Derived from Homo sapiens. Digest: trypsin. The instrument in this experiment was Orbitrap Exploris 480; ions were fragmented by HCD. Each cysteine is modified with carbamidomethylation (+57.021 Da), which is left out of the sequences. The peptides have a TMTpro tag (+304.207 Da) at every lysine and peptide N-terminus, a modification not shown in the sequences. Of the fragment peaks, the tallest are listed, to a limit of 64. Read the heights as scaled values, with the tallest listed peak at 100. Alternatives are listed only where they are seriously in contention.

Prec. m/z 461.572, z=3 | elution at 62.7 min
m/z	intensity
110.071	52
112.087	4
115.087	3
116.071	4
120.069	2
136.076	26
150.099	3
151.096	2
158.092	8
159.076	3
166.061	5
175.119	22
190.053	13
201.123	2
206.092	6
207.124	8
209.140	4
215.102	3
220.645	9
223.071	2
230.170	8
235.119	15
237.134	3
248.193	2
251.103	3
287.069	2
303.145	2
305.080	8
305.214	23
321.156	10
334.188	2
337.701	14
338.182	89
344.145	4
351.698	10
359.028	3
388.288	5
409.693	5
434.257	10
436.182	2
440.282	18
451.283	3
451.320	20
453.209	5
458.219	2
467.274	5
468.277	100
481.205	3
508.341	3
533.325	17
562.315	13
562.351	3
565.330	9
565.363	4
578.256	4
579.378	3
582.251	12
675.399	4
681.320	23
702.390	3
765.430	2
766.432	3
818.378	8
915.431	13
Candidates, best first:
#1 YPHVEDYR (very strong, 99%)
Molecular formula: C57[13C]7H92N14[15N]2O18 | Calculated mass: 1381.6951 Da | Intensity explained: 71% | From protein: Proteasome activator complex subunit 3 (PSME3, P61289) | Protein positions: 196-203 | Organism: Homo sapiens | Observed mass: 1381.694 Da
Peak assignments:
110.071	52	imm(H)
112.087	4	imm(R-NH3)
115.087	3	none
116.071	4	none
120.069	2	none
136.076	26	imm(Y)
150.099	3	none
151.096	2	none
158.092	8	y1-NH3
159.076	3	none
166.061	5	none
175.119	22	y1
190.053	13	none
201.123	2	none
206.092	6	none
207.124	8	internal-PH-CO
209.140	4	internal-HV-CO
215.102	3	none
220.645	9	none
223.071	2	none
230.170	8	none
235.119	15	internal-PH
237.134	3	internal-HV
248.193	2	none
251.103	3	none
287.069	2	none
303.145	2	none
305.080	8	none
305.214	23	cleaved tag
321.156	10	y2-NH3
334.188	2	internal-PHV
337.701	14	none
338.182	89	y2
344.145	4	internal-VED
351.698	10	b3++
359.028	3	none
388.288	5	none
409.693	5	y6++
434.257	10	none
436.182	2	y3-NH3
440.282	18	a1
451.283	3	none
451.320	20	none
453.209	5	y3
458.219	2	y7++
467.274	5	none
468.277	100	b1
481.205	3	internal-HVED
508.341	3	none
533.325	17	none
562.315	13	none
562.351	3	none
565.330	9	b2
565.363	4	none
578.256	4	internal-PHVED
579.378	3	none
582.251	12	y4
675.399	4	none
681.320	23	y5
702.390	3	b3
765.430	2	none
766.432	3	none
818.378	8	y6
915.431	13	y7